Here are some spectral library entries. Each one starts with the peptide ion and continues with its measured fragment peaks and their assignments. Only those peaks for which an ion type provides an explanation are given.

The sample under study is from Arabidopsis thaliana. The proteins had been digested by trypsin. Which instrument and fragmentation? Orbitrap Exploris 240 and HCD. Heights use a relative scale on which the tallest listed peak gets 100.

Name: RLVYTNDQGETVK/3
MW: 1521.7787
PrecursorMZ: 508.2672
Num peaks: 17
112.09 10 Imm-R-17
129.10 88 y1-18
130.09 19 y1-17
136.08 100 Imm-Y
147.11 41 y1
246.18 8 y2
369.26 30 b3
458.27 7 y4-18
504.33 6 a4
532.33 29 b4
533.29 29 y5
615.37 11 b5-18
643.33 14 y6-18
644.32 7 y6-17
661.35 10 y6
747.41 10 b6
776.38 9 y7
Est. probability: 0.99

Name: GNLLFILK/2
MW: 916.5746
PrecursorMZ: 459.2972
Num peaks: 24
120.08 60 Imm-F
129.10 41 y1-18
130.09 32 y1-17
144.08 6 a2
147.11 70 y1
155.05 39 b2-17
172.07 100 b2
199.18 14 internal-LL-28
200.14 7 internal-NL-28
227.18 14 internal-LL
228.14 6 internal-NL
233.17 27 internal-LF-28
242.19 9 y2-18
260.20 64 y2
261.16 40 internal-LF
268.13 4 b3-17
285.16 20 b3
373.28 16 y3
374.24 32 internal-LLF
381.22 5 b4-17
487.33 6 internal-LLFI
520.35 68 y4
633.44 39 y5
746.52 24 y6
Est. probability: 0.99